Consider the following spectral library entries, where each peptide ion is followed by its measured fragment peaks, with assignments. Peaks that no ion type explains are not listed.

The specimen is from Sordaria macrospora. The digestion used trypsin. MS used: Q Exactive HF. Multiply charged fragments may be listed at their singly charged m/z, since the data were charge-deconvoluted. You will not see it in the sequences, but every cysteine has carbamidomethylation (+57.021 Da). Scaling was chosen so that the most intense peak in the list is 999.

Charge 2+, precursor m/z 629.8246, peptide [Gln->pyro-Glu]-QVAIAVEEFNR
112.087 [30] (imm R-NH3), 120.081 [161] (imm F), 143.119 [159] (internal VA-CO), 157.134 [483] (internal AI-CO), 158.093 [44] (y1-NH3), 171.112 [45] (internal VA), 175.119 [255] (y1), 183.113 [100] (a2), 185.129 [164] (internal AI), 229.119 [27] (internal VE),
254.149 [92] (a3), 256.165 [28] (internal AIA), 272.135 [90] (y2-NH3), 282.146 [250] (b3), 289.163 [37] (y2), 367.234 [668] (a4), 395.229 [672] (b4), 419.205 [31] (y3-NH3), 436.231 [187] (y3), 466.265 [263] (b5),
565.273 [248] (y4), 694.319 [600] (y5), 793.387 [448] (y6), 864.425 [999] (y7)
Chance of being right: 99%

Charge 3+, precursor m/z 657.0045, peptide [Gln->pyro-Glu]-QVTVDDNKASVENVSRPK
173.129 [999] (internal VT-CO), 183.113 [401] (a2), 201.125 [380] (internal VT), 244.165 [174] (y2), 294.144 [130] (b3-H2O), 312.155 [669] (b3), 383.228 [114] (a4), 393.214 [132] (b4-H2O), 411.231 [95] (b4), 487.303 [567] (y4),
586.369 [256] (y5), 700.409 [339] (y6), 829.447 [308] (y7), 1015.540 [104] (y9), 1086.571 [113] (y10)
Chance of being right: 99%

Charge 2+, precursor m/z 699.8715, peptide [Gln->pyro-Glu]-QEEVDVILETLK
102.056 [643] (imm E), 129.102 [239] (y1-H2O), 130.086 [78] (y1-NH3), 147.113 [436] (y1), 187.108 [81] (internal VD-CO), 213.087 [309] (a2), 215.103 [75] (internal VD), 227.174 [58] (internal IL), 241.083 [933] (b2), 260.197 [103] (y2),
326.134 [105] (internal EVD-H2O), 326.173 [77] (internal LET-H2O), 342.129 [200] (a3), 344.144 [195] (internal EVD), 344.184 [91] (internal LET), 352.113 [86] (b3-H2O), 361.247 [376] (y3), 370.125 [999] (b3), 441.197 [235] (a4), 469.193 [343] (b4),
472.277 [84] (y4-H2O), 490.284 [284] (y4), 584.221 [353] (b5), 603.373 [567] (y5), 683.290 [64] (b6), 716.458 [764] (y6), 815.522 [240] (y7), 930.550 [567] (y8)
Chance of being right: 99%

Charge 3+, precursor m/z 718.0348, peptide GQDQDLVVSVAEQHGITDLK
159.113 [76] (internal VS-CO), 169.061 [688] (b2-NH3), 171.113 [105] (internal VA), 185.165 [64] (internal LV-CO), 186.088 [745] (b2), 187.108 [80] (internal VS), 201.124 [93] (internal DL-CO), 213.161 [94] (internal LV), 229.118 [257] (internal DL), 242.187 [74] (y2-H2O),
244.093 [283] (internal QD), 260.198 [999] (y2), 284.089 [204] (b3-NH3), 301.114 [281] (b3), 328.186 [219] (internal DLV), 357.175 [91] (internal QDL), 472.205 [195] (internal DQDL), 476.270 [66] (y4), 646.376 [126] (y6), 783.423 [93] (y7),
1040.528 [71] (y9), 1111.570 [173] (y10), 1297.674 [203] (y12), 1396.748 [81] (y13)
Chance of being right: 99%